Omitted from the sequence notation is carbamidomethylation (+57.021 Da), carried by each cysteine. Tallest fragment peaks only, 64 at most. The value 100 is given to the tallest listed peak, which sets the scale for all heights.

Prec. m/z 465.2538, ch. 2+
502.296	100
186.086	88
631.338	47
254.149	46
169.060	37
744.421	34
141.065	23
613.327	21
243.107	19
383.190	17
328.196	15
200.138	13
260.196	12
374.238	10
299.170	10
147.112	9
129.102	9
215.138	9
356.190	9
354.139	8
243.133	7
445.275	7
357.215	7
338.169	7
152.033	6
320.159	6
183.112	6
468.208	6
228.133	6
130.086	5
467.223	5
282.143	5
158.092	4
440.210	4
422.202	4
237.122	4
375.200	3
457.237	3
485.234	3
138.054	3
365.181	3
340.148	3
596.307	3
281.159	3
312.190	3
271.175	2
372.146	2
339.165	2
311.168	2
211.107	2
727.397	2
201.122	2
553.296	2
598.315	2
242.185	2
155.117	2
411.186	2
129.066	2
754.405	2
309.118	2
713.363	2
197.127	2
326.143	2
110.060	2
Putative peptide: ANLEGANLK
Chance of being right: 99%
Molecular formula: C39H68N12O14
Theoretical neutral mass: 928.4978 Da
Precursor mass error: -5.1 ppm
Matched intensity: 73%
Bond coverage: 7 of 8
Marked peaks:
y5	502.296
b2	186.086
y6	631.338
b2-NH3	169.060
y7	744.421
y6-H2O	613.327
int GAN	243.107
int NL-CO	200.138
y2	260.196
y3	374.238
b3	299.170
y1	147.112
y1-H2O	129.102
int LE-CO	215.138
int GANL	356.190
int LE	243.133
y4	445.275
y3-NH3	357.215
b5-NH3	468.208
int NL	228.133
y1-NH3	130.086
b5-H2O	467.223
b3-NH3	282.143
a2	158.092
a5	457.237
b5	485.234
b3-H2O	281.159
a3	271.175
int EGAN	372.146
y7-NH3	727.397
y2-H2O	242.185
b4-NH3	411.186
int GA	129.066

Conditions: Sample from Homo sapiens. Digestion protease: trypsin. Fragmentation: HCD.